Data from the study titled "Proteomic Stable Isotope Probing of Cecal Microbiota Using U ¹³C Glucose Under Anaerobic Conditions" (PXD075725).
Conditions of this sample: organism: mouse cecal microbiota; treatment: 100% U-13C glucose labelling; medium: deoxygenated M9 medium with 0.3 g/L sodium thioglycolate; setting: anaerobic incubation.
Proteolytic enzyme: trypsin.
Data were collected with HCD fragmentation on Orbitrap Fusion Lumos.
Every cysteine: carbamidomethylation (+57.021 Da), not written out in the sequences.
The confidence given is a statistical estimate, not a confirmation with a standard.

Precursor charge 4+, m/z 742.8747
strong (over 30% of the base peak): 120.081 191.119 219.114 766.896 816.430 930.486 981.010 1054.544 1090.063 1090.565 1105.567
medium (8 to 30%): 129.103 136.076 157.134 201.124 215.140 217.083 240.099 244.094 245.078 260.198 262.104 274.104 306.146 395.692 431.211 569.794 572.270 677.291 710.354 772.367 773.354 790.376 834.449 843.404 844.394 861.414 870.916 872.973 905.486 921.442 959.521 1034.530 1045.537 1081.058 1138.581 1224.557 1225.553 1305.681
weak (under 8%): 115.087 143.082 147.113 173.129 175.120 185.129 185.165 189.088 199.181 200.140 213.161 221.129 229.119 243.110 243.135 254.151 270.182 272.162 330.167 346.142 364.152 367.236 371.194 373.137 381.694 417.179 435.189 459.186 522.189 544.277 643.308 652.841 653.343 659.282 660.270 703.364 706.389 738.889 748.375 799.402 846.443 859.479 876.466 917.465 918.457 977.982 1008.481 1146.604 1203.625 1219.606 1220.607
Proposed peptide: FASEGANIAFTDLVIDENGKKTEEEIK (0.99)
Formula: C130H206N32O47
Theoretical neutral mass: 2967.4713 Da
Error: -0.5 ppm
Share of listed intensity explained: 74%
Bond coverage: 18 of 26
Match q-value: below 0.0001
Neutral mass: 2967.470 Da
Residues the ladder does not order: F1-A2, G5-A6, E17-K20, T22-E25
Matched peaks: immonium F at 120.081, y19(2+) M+1 at 1090.565, y18(2+) at 1054.544, y13(2+) at 766.896, y17(2+) at 981.010, y19(2+) at 1090.063, y14(2+) at 816.430, a2 at 191.119, y16(2+) at 930.486, b2 at 219.114, b7 at 677.291, y15(2+) at 872.973, y12(2+) at 710.354, b8 at 790.376, b9 at 861.414, b12 M+1 at 1225.553, internal SE at 217.083, y2 at 260.198, internal DL-CO at 201.124, y1-H2O at 129.103, b9-NH3 at 844.394, internal EN at 244.094, internal EI-CO at 215.140, internal DE at 245.078, b9-H2O at 843.404, b8-NH3 at 773.354, b12 at 1224.557, b8-H2O at 772.367, y18-H2O(2+) at 1045.537, internal IA-CO at 157.134, b3 at 306.146, y19-H2O(2+) at 1081.058, internal SEG at 274.104, b7-NH3 at 660.270, b7-H2O at 659.282, internal LV-CO at 185.165, b4 at 435.189, internal DL at 229.119, y1 at 147.113, y20(2+) at 1146.604, y11(2+) M+1 at 653.343, y21(2+) at 1203.625, internal EI at 243.135, internal TDL at 330.167, internal IA at 185.129, internal FTD at 364.152, b10 at 1008.481, b4-H2O at 417.179, y11(2+) at 652.841, internal GAN at 243.110, y7 at 876.466, internal SE-CO at 189.088, y25(3+) at 917.465, y6 at 748.375, y18(3+) at 703.364, internal LV at 213.161, internal FTD-H2O at 346.142